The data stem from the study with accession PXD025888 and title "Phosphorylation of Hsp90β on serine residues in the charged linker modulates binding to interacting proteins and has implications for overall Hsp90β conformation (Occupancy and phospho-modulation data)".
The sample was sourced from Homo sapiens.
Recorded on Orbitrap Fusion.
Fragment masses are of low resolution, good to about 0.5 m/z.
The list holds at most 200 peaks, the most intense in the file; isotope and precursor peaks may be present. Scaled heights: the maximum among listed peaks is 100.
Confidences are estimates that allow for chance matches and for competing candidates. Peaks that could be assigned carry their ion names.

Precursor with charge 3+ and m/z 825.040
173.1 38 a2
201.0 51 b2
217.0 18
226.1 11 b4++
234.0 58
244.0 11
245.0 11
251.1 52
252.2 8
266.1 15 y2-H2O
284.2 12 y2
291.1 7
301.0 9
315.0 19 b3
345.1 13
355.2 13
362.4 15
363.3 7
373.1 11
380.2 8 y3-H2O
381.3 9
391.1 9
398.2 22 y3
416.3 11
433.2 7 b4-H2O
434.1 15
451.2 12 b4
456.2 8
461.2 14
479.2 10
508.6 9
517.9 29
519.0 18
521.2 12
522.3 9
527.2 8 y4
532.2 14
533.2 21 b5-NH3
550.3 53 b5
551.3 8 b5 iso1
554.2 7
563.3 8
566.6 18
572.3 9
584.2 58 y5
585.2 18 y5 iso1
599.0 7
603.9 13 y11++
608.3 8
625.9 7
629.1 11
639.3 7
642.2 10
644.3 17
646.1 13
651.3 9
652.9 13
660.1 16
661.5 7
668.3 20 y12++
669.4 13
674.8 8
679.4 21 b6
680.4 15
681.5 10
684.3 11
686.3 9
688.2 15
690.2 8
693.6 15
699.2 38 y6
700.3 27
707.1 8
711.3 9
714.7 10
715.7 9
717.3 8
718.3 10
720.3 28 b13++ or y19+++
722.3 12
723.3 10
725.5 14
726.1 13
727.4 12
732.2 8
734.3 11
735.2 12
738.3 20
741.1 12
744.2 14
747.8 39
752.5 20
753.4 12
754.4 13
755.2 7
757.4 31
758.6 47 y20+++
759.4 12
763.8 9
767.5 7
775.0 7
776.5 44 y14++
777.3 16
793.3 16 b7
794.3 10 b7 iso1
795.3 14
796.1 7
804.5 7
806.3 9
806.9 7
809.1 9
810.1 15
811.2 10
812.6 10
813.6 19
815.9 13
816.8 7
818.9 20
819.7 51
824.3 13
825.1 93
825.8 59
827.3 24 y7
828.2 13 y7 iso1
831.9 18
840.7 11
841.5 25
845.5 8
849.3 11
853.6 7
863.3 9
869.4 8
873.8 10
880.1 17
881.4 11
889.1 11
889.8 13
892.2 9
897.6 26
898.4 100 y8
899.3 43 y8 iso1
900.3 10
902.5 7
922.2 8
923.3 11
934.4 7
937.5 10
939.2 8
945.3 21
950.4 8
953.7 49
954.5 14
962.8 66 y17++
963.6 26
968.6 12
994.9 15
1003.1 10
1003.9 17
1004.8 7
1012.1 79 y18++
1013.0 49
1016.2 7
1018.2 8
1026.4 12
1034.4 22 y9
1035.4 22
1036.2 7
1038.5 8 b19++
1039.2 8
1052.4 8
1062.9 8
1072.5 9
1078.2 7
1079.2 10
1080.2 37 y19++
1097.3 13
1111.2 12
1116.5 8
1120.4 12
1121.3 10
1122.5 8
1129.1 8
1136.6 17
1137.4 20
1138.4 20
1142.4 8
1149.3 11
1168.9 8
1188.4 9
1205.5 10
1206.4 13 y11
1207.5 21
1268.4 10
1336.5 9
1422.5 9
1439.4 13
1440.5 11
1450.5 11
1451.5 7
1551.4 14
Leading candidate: AENK(+8.01)VENETDEGDK(+8.01)AQDGENEK(+8.01), 0.99
PTMs: a heavy SILAC label on K4, a heavy SILAC label on K14 and a heavy SILAC label on K22 | Elemental formula: C78[13C]18H153N23[15N]6O46 | Theoretical neutral mass: 2472.0950 Da | Matched intensity: 30% | Protein: SWI/SNF complex subunit SMARCC1 (SMARCC1, Q92922) | Position in protein: 793-814 | Organism: Homo sapiens | Observed mass: 2472.098 Da | Residues the ladder does not order: A1-E2, T9-D10, G12-D13, E21-K22